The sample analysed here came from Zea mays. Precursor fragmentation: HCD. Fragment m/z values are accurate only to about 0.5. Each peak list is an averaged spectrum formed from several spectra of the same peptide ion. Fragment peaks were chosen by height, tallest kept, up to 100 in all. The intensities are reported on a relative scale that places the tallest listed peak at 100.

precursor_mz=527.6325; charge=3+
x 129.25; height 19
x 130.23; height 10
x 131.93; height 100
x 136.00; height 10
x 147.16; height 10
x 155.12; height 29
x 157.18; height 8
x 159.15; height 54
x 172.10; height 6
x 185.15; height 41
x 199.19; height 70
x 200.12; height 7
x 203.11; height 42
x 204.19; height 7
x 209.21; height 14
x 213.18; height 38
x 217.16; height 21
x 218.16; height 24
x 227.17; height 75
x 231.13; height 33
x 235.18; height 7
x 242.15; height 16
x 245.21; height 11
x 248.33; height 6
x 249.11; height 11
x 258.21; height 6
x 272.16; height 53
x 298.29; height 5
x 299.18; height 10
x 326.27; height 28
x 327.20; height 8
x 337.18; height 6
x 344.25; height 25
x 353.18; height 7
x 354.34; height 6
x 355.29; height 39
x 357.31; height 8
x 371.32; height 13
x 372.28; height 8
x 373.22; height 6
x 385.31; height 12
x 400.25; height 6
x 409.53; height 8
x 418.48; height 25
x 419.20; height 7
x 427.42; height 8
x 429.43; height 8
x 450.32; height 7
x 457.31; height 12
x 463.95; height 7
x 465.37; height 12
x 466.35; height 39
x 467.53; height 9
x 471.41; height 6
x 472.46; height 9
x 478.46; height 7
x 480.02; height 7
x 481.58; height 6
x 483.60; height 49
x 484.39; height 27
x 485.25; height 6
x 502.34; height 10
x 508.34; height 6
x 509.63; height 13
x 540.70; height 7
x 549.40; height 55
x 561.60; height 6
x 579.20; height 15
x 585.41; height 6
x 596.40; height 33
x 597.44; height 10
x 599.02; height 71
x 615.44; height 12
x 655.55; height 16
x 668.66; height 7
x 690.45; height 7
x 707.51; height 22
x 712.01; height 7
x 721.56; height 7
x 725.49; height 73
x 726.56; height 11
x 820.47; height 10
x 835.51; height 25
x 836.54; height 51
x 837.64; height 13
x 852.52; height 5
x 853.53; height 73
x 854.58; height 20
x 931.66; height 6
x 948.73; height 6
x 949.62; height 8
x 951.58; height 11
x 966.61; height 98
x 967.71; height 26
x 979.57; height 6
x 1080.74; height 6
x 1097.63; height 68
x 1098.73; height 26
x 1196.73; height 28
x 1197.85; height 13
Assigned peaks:
y1-H2O 129.25
y1 147.16
b2 159.15
y2 218.16
b3 272.16
y3 355.29
a4 357.31
b4 385.31
y7-H2O 2+ 418.48
y7 2+ 427.42
y4-H2O 465.37
b5-H2O or y4-NH3 466.35
y8 2+ 483.60
y9 2+ 549.40
y5 596.40
y10 2+ 599.02
b6 615.44
y11 2+ 655.55
y6-H2O 707.51
y12 2+ 712.01
y6 725.49
y6 isotope 726.56
y7-H2O 835.51
y7 853.53
y7 isotope 854.58
y8-NH3 949.62
y8 966.61
y8 isotope 967.71
y9 1097.63
y10 1196.73
y10 isotope 1197.85
Match: SALIVMLQELQHAK (99%)
Calculated mass: 1579.8756 Da; Intensity explained: 49%; Residues whose order the peaks leave open: S1-A2, L10-Q11